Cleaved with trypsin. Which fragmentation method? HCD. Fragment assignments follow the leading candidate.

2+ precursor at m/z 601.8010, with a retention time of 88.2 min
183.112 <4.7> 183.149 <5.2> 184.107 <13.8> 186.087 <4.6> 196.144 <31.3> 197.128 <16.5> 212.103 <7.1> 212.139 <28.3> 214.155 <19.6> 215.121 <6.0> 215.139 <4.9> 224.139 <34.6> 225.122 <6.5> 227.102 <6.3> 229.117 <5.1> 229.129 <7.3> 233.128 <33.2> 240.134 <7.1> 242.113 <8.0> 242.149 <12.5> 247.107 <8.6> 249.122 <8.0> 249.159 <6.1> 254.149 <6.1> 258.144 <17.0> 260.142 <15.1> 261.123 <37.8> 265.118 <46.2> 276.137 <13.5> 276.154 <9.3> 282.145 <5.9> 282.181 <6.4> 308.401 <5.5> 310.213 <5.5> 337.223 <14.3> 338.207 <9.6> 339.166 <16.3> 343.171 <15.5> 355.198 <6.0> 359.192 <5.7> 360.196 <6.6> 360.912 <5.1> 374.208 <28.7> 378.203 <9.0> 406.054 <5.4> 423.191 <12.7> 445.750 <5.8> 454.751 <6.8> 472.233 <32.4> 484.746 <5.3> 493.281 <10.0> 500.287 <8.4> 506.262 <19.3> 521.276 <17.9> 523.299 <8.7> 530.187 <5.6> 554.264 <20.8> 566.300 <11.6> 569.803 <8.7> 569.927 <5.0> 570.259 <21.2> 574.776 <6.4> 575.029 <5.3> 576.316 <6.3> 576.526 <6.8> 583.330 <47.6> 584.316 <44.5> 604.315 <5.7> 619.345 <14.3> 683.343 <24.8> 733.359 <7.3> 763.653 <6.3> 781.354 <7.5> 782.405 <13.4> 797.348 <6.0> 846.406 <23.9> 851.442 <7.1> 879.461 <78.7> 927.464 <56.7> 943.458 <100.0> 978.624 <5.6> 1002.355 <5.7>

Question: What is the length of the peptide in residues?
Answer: Residues: 9.

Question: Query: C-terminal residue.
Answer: Lysine [K].

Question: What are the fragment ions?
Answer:
943.458,y7
879.461,y7-CH4SO
472.233,y7^2
374.208,internal PYI
683.343,y5
846.406,y6
570.259,y4
506.262,y4-CH4SO
521.276,internal PYIF
258.144,y2-H2O
260.142,b2
619.345,y5-CH4SO
782.405,y6-CH4SO
423.191,y3
276.154,y2
569.803,precursor-CH4SO^2
797.348,internal PYIFM(+15.99)E
359.192,y3-CH4SO

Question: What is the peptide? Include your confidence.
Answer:
1) MKPYIFM(+15.99)EK: secure

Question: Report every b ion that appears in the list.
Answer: b2.

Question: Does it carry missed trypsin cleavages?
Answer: None.

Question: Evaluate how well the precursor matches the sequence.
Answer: A theoretical m/z of 601.8010 puts the error at -0.1 ppm.

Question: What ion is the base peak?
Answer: The ion observed at m/z 943.458 is y7. It represents the last 7 residues (PYIFMEK), charge 1+.